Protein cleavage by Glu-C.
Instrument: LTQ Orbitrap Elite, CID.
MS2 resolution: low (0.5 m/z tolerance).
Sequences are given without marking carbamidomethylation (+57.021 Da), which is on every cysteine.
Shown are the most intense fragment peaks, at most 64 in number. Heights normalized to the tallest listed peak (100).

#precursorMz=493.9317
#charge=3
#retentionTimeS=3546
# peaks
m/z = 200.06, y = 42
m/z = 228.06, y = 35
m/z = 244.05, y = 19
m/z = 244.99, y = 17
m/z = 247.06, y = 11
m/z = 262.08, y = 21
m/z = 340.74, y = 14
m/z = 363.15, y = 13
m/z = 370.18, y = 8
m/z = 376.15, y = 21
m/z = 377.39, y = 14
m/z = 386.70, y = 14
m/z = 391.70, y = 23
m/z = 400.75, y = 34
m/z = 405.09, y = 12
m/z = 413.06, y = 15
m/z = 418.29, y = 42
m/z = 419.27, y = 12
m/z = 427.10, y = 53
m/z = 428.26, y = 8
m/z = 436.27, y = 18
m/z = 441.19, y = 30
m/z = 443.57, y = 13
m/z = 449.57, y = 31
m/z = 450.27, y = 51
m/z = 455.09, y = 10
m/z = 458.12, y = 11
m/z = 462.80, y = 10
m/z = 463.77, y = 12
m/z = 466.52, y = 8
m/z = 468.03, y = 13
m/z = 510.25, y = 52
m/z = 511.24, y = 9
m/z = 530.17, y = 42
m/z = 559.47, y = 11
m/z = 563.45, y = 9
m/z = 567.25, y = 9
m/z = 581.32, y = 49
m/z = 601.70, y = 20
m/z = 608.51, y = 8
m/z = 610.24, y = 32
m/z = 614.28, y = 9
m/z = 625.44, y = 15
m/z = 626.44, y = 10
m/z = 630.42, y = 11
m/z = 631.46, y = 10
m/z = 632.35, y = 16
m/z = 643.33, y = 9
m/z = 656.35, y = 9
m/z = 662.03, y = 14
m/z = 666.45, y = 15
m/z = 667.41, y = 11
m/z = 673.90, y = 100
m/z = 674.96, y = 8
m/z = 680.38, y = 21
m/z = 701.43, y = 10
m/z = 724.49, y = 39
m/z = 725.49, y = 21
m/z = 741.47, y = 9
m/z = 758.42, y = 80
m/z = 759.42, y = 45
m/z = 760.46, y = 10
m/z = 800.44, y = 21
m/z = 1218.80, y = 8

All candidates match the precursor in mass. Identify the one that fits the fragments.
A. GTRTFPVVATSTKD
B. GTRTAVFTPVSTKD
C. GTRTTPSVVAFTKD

Pick C, GTRTTPSVVAFTKD.

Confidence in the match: 0.99
Annotated peaks: y2 at 262.08; y6²⁺ at 340.74; y3 at 363.15; b8-H2O²⁺ at 391.70; b8²⁺ at 400.75; b9²⁺ at 450.27; y4 at 510.25; y4+i at 511.24; b11²⁺ at 559.47; y5 at 581.32; b12²⁺ at 610.24; b6 at 614.28; b13²⁺ at 673.90; y6 at 680.38; b7 at 701.43; b8 at 800.44; b12 at 1218.80